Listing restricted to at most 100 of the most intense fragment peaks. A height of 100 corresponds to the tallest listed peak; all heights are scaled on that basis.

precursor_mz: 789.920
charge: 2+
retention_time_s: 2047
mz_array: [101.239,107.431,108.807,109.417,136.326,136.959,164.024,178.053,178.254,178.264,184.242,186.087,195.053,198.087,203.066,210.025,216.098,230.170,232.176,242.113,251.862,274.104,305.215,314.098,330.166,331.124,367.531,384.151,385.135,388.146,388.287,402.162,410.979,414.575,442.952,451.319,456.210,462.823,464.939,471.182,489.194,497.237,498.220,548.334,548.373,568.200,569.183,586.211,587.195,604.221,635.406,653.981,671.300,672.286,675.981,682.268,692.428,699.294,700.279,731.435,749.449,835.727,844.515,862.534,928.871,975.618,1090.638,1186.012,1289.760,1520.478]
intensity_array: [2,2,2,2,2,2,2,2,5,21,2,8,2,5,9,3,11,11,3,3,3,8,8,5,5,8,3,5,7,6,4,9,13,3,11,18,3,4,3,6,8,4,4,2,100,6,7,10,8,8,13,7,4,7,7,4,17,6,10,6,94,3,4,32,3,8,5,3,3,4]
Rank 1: SDANTDLIGGSPK(+304.21), 0.99
Elemental formula: C60[13C]7H112N16[15N]2O25; Calculated mass: 1577.8222 Da; Bond coverage: 11 of 12; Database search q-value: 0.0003; Precursor neutral mass: 1577.825 Da; Order not fixed by the main ion series: S1-D2
Peak annotations:
int. AN	186.087
int. NT-H2O	198.087
b2+	203.066
int. NT	216.098
int. GSP	242.113
b3+	274.104
intact tag	305.215
int. TDL	330.166
int. NTD	331.124
b4+	388.146
int. DANT	402.162
y1+	451.319
b5-H2O+	471.182
b5+	489.194
y2+	548.373
b6-H2O+	586.211
b6-NH3+	587.195
b6+	604.221
y3+	635.406
y4+	692.428
b7-H2O+	699.294
b7-NH3+	700.279
y5-H2O+	731.435
y5+	749.449
y6-H2O+	844.515
y6+	862.534
y7+	975.618
y8+	1090.638

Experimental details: The biological material was derived from Mus musculus. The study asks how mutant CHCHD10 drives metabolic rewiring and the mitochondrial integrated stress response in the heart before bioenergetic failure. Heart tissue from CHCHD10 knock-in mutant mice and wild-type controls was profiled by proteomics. Conditions of this sample: material: heart. The digestion used trypsin. Measured on Orbitrap Fusion Lumos (HCD).